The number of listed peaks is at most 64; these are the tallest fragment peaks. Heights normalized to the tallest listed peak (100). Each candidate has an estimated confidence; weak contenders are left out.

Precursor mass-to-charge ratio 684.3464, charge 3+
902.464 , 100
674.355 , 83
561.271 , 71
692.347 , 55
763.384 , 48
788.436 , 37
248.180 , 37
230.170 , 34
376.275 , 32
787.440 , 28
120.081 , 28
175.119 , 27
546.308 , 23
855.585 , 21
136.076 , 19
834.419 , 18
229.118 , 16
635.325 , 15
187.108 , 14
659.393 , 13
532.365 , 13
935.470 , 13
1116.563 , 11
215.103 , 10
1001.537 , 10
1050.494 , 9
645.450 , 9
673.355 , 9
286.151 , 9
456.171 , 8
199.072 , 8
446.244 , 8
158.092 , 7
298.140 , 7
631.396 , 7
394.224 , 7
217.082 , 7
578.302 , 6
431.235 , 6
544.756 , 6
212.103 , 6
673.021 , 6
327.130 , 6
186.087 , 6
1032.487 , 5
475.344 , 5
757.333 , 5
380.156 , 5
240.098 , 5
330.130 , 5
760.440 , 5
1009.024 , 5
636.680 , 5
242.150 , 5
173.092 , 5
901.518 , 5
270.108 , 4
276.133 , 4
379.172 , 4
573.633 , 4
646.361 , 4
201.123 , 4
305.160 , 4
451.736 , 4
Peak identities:
| m/z | ion |
|---|---|
| 902.464 | b6 |
| 674.355 | b4 |
| 561.271 | b3 |
| 692.347 | y6 |
| 763.384 | y7 |
| 230.170 | intact tag |
| 787.440 | b5 |
| 120.081 | F immonium |
| 175.119 | y1 |
| 834.419 | y8 |
| 229.118 | int. DL |
| 635.325 | y5 |
| 187.108 | int. DV-28 |
| 935.470 | y9 |
| 1116.563 | b8 |
| 215.103 | int. DV |
| 1001.537 | b7 |
| 1050.494 | y10 |
| 286.151 | y2-17 |
| 199.072 | int. DT-18 |
| 446.244 | b2 |
| 158.092 | y1-17 |
| 217.082 | int. DT |
| 578.302 | y4 |
| 431.235 | y3 |
| 186.087 | int. AGG |
| 1032.487 | y10-18 |
| 330.130 | int. DVD |
| 173.092 | int. TA |
| 276.133 | int. FQ |
| 646.361 | a4 |
| 201.123 | int. DL-28 |
Top candidate: [+229.1629]-SEDLLDVDTAAGGFQQR 99%
Modifications: a TMT 6/10/11-plex tag on the N-terminus
Molecular formula: C84[13C]4H140N23[15N]O32
Share of listed intensity explained: 67%
Bonds covered: 14 of 16
Protein match: F-box only protein 3 (FBXO3, Q9UK99)
Protein positions: 171-187
Protein's organism: Homo sapiens
Order taken from the database: S1-E2

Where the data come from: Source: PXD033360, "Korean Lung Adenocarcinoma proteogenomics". The sample analysed here came from Homo sapiens. Recorded for this sample: material: lung tissue; clinical group: never-smoker lung adenocarcinoma without EGFR or ALK alteration; extract: tryptic peptides, high-pH reversed-phase fraction, global proteome; fraction: 16. The peptides come from proteins digested with trypsin. MS2 spectra: HCD, acquired on Q Exactive.